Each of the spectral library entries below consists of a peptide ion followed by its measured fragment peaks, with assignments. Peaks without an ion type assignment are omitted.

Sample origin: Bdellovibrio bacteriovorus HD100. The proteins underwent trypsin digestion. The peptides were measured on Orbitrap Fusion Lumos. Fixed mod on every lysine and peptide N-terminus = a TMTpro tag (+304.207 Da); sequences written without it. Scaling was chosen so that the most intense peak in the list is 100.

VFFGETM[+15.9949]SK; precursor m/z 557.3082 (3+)
(120.081 26%) imm(F)
(249.090 5%) int(TM[+15.9949])
(260.674 12%) y2-H2O 2+
(305.214 14%) tag ion
(311.198 7%) y3-CH4SO 2+
(334.192 6%) y3-H2O 2+
(343.197 7%) y3 2+
(376.287 14%) a1
(384.716 4%) y4-H2O 2+
(404.283 51%) b1
(451.320 48%) y1
(520.340 17%) y2-H2O
(523.357 8%) a2
(538.351 100%) y2
(551.351 75%) b2
(621.388 22%) y3-CH4SO
(670.425 11%) a3
(685.387 11%) y3
(698.419 50%) b3
(722.434 6%) y4-CH4SO
(755.441 47%) b4
(856.490 12%) a5
(884.482 36%) b5
(967.518 10%) b6-H2O
(985.533 5%) b6
Conf.: 0.99